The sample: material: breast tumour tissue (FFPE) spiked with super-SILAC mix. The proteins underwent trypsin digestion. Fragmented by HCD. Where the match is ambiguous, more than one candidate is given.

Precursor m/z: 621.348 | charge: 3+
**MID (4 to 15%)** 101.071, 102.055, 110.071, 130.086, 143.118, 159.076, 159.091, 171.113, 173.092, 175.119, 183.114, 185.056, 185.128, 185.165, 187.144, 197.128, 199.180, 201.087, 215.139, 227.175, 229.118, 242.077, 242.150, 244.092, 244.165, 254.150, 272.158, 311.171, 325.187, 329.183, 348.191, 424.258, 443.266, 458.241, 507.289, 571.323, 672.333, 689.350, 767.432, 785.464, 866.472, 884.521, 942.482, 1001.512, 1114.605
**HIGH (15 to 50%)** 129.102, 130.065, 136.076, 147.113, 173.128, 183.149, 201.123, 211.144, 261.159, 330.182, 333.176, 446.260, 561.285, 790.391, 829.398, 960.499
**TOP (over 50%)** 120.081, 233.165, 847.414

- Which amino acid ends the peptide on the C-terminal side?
  Residue: lysine (K).

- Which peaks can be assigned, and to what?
  y1 = 147.11 | y3 = 333.18 | y4 = 446.26 | y5 = 561.29 | y6 = 689.35 | y7 = 790.39 | y8 = 847.41 | y9 = 960.50 | b2 = 261.16 | b3 = 348.19 | y1-18 = 129.10 | y1-17 = 130.09 | y8-18 = 829.40 | y9-18 = 942.48 | b3-18 = 330.18 | b4-18 = 443.27 | b6-18 = 571.32 | b9-18 = 884.52 | a2 = 233.17 | int(GL-28) = 143.12 | int(GT) = 159.08 | int(GL) = 171.11 | int(IS-28) = 173.13 | int(IS-18) = 183.11 | int(IA) = 185.13 | int(LT-28) = 187.14 | int(LT-18) = 197.13 | int(IS) = 201.12 | int(LT) = 215.14 | int(DL) = 229.12 | int(IAG) = 242.15 | int(QD) = 244.09 | int(SIA-18) = 254.15 | int(SIA) = 272.16 | int(SIAG) = 329.18 | Q immonium = 101.07 | E immonium = 102.06 | F immonium = 120.08

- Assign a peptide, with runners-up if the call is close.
    FISIAGLTVLGTQDLGEK, probability 99%

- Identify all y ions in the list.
  y1, y3, y4, y5, y6, y7, y8 and y9.

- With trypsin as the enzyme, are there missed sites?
  None were missed.

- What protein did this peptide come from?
  Collagen alpha-3(V) chain (COL5A3, P25940), residues 178 to 195.

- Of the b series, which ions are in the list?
  b2 and b3.